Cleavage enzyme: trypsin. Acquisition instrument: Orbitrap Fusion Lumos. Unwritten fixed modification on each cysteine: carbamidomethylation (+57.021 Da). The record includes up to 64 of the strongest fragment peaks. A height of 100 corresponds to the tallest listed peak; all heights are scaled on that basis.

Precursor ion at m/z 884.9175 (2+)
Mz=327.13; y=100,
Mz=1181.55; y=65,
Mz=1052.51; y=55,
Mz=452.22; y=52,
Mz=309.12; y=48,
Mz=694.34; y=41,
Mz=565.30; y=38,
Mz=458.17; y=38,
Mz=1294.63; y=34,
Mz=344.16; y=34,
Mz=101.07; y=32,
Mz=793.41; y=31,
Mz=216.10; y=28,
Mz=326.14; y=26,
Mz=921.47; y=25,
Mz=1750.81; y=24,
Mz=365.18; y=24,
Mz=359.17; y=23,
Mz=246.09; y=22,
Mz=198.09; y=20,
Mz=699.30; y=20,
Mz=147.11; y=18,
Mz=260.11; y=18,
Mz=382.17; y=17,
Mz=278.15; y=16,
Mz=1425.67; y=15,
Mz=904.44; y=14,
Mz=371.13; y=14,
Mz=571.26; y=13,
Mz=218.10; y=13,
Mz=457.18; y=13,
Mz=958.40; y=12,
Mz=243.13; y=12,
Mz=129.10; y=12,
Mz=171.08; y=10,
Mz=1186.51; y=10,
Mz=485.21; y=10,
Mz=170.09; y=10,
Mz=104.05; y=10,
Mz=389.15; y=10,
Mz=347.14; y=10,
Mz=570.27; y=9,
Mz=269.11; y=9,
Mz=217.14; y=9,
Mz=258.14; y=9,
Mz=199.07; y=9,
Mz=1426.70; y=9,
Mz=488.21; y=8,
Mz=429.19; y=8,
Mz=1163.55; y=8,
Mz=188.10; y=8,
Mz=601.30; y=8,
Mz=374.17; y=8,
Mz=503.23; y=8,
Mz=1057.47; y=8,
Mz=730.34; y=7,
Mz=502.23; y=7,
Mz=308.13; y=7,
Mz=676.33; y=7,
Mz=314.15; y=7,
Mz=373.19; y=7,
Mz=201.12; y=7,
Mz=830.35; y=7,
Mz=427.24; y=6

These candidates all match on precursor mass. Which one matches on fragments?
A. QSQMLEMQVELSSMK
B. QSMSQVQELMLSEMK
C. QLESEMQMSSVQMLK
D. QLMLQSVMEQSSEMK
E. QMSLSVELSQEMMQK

A = QSQMLEMQVELSSMK. Matching the b and y ions to the spectrum gives 14 for A, 4 for B, 1 for C, 4 for D and 3 for E.

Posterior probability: 0.99
Fragment annotation:
101.07	a1
104.05	imm M
129.10	y1-H2O
147.11	y1
188.10	a2
198.09	b2-H2O
199.07	b2-NH3
201.12	int(LS)
216.10	b2
243.13	int(LE)
260.11	int(QM)
278.15	y2
326.14	b3-H2O
327.13	b3-NH3
344.16	b3
347.14	int(SQM)
359.17	int(MQV)
365.18	y3
373.19	int(QML)
374.17	int(MLE)
389.15	int(EMQ)
452.22	y4
457.18	b4-H2O
458.17	b4-NH3
488.21	int(EMQV)
502.23	int(QMLE)
565.30	y5
570.27	b5-H2O
571.26	b5-NH3
676.33	y6-H2O
694.34	y6
699.30	b6-H2O
793.41	y7
830.35	b7-H2O
904.44	y8-NH3
921.47	y8
958.40	b8-H2O
1052.51	y9
1057.47	b9-H2O
1181.55	y10
1186.51	b10-H2O
1294.63	y11
1425.67	y12